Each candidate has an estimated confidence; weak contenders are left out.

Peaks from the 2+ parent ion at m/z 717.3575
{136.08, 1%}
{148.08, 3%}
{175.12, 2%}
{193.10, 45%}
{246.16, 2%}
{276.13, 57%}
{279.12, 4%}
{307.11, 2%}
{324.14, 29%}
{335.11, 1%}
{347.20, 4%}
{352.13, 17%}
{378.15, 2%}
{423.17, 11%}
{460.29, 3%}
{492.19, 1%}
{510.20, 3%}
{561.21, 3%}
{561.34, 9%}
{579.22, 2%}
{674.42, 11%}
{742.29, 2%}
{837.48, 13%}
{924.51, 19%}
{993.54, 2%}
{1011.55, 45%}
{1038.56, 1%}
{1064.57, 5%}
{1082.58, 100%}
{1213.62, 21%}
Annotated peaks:
- 175.12: y1+
- 246.16: y2+
- 347.20: y3+
- 460.29: y4+
- 561.34: y5+
- 674.42: y6+
- 837.48: y7+
- 924.51: y8+
- 1011.55: y9+
- 1082.58: y10+
- 1213.62: y11+
- 352.13: b2+
- 423.17: b3+
- 510.20: b4+
- 993.54: y9-H2O+
- 1064.57: y10-H2O+
- 492.19: b4-H2O+
- 579.22: b5-H2O+
- 742.29: b6-H2O+
- 193.10: a1+
- 324.14: a2+
- 136.08: imm(Y)
Proposed sequence: (cam)-YMASSYLTLTAR (likely, 70%)
Observed mass: 1432.700 Da

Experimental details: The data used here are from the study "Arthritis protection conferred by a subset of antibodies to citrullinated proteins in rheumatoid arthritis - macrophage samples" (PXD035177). Sample source (organism): Mus musculus. Sample details: material: macrophage protein extract; treatment: LPS stimulation overnight; dose: 500 ng/ml LPS; extract: immunoprecipitation with biotinylated monoclonal antibody. The peptides come from proteins digested with trypsin. Acquisition details: instrument Orbitrap Fusion Lumos, fragmentation HCD.